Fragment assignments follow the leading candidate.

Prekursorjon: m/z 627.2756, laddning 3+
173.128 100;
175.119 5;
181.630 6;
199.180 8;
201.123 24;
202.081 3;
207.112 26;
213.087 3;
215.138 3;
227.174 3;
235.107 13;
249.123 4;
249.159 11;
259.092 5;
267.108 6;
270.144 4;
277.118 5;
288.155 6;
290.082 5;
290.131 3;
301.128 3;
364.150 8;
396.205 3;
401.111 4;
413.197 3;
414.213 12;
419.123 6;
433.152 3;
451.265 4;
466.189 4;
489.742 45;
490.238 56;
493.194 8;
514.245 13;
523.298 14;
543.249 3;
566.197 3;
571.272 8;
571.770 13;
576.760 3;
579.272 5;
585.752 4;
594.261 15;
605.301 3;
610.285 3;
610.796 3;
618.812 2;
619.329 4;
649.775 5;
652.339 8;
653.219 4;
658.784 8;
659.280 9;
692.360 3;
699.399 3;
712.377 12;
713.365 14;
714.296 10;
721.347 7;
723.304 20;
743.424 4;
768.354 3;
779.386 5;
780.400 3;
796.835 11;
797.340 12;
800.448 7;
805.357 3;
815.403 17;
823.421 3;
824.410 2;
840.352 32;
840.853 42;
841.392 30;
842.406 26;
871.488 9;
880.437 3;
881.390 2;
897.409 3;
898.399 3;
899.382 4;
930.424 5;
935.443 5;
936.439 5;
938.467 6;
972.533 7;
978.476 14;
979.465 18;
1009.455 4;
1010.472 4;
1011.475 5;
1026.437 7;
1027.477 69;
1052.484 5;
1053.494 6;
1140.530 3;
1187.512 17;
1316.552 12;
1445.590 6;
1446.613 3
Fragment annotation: 523.298 y4, 652.339 y5, 815.403 y6, 930.424 y7, 1027.477 y8, 514.245 y8^2, 1187.512 y9, 594.261 y9^2, 1316.552 y10, 658.784 y10^2, 1445.590 y11, 723.304 y11^2, 796.835 y12^2, 840.352 y13^2, 201.123 b2, 288.155 b3, 585.752 y9-17^2, 649.775 y10-18^2, 714.296 y11-18^2, 270.144 b3-18, 173.128 a2, 364.150 internal SFE, 401.111 internal EEC[Carbamidomethyl]-18, 419.123 internal EEC[Carbamidomethyl], 493.194 internal SFEE, 659.280 y10^2 M+1, 797.340 y12^2 M+1, 840.853 y13^2 M+1
Peptide call: SLSFEEC[Carbamidomethyl]PDYEGYRK
Conf.: confident, 99%
Close rivals: none
Modifications: carbamidomethylation on C7 | Chemical formula: C82H118N20O29S | Calculated mass: 1878.8094 Da | Precursor mass error: -2.4 ppm | Backbone bonds with an ion: 10 of 14 | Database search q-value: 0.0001 | Source protein: Casein kinase I homolog 1 (YCK1, P23291) | Measured neutral mass: 1878.805 Da

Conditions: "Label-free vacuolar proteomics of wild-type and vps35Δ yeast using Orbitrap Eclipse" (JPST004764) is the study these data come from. Sample organism: Saccharomyces cerevisiae. Sample conditions: strain: BY4741; material: isolated vacuoles; genotype: vps35 deletion; time: stationary phase. The proteins underwent trypsin digestion. The instrument was Orbitrap Eclipse, and the fragmentation method was HCD.